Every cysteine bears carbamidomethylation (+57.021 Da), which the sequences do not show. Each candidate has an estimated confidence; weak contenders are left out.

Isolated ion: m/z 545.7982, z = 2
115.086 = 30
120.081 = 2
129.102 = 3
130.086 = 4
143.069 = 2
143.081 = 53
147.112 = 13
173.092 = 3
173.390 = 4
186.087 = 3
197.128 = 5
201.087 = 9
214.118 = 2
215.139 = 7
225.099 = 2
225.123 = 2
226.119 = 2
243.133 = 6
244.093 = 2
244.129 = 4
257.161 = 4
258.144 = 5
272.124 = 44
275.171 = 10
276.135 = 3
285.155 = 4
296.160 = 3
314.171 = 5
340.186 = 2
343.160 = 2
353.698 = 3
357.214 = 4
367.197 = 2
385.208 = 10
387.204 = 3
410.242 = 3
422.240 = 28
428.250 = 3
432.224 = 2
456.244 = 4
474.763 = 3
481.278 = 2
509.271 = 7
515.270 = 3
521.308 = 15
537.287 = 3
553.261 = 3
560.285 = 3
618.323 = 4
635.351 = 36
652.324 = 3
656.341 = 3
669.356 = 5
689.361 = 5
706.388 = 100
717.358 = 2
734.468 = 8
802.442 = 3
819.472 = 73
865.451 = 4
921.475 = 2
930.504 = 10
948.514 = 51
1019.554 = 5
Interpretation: AAQ(+0.98)LANVFQK (confidence 0.99)
Modified residues: deamidation on Q3 | Chemical formula: C49H79N13O15 | Calculated monoisotopic mass: 1089.5819 Da | Precursor error: -0.0 ppm | Cleavages seen: 9 of 9 | Protein: Membrane transport protein mmpL8 (mmpL8, A0A0D8FY34) | Measured neutral mass: 1089.582 Da | Residues the ladder does not order: none
Fragment annotation:
147.112 y1
275.171 y2
422.240 y3
521.308 y4
635.351 y5
706.388 y6
353.698 y6²⁺
819.472 y7
410.242 y7²⁺
948.514 y8
474.763 y8²⁺
1019.554 y9
143.081 b2
272.124 b3
385.208 b4
456.244 b5
669.356 b7
129.102 y1-H2O
130.086 y1-NH3
257.161 y2-H2O
258.144 y2-NH3
618.323 y5-NH3
689.361 y6-NH3
802.442 y7-NH3
367.197 b4-H2O
553.261 b6-NH3
652.324 b7-NH3
115.086 a2
244.129 a3
357.214 a4
428.250 a5
537.287 parent-NH3²⁺
173.092 int(AQ(+0.98)-CO)
186.087 int(AN)
201.087 int(AQ(+0.98))
214.118 int(NV)
215.139 int(Q(+0.98)L-CO)
243.133 int(Q(+0.98)L)
276.135 int(FQ)
285.155 int(ANV)
314.171 int(AQ(+0.98)L)
432.224 int(ANVF)
120.081 F immonium

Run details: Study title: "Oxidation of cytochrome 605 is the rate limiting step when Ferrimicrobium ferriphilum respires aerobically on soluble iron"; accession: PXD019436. The sample originates from Ferrimicrobium acidiphilum DSM 19497. Sample details: run type: fraction series; strain: DSM 19497; material: cells; fraction: basic reverse phase fraction 10. Digestion of the proteins employed trypsin. Fragmentation by HCD; spectra measured on Orbitrap Fusion.